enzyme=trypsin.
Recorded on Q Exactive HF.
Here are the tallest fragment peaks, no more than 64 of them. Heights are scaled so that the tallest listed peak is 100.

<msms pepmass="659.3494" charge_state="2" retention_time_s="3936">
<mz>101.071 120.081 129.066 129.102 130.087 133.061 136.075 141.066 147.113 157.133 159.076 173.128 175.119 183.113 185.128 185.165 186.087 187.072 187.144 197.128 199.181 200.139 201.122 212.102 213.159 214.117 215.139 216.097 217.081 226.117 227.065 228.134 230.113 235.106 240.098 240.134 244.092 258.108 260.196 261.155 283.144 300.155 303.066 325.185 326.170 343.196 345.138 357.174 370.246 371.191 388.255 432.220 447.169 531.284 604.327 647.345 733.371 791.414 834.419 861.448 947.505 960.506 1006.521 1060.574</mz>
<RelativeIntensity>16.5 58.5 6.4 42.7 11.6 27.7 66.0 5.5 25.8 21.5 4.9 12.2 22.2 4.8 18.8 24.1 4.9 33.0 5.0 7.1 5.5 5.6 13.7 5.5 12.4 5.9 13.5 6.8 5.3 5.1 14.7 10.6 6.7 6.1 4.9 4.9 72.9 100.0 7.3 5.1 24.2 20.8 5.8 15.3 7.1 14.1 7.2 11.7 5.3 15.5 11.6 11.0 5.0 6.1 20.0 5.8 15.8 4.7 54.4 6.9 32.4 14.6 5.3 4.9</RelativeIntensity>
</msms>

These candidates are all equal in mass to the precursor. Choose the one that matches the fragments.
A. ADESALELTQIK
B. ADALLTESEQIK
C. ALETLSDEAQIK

B: ADALLTESEQIK. The matched b and y ions number 4 for A, 11 for B and 4 for C.

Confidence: almost certain
Labelled peaks: 101.071 is Imm-Q; 129.102 is y1-18; 130.087 is y1-17; 147.113 is y1; 159.076 is a2; 187.072 is b2; 230.113 is a3; 240.098 is b3-18; 258.108 is b3; 260.196 is y2; 300.155 is int. DAL; 343.196 is a4; 345.138 is int. SEQ; 370.246 is y3-18; 371.191 is b4; 388.255 is y3; 447.169 is int. TESE; 604.327 is y5; 733.371 is y6; 834.419 is y7; 947.505 is y8; 1060.574 is y9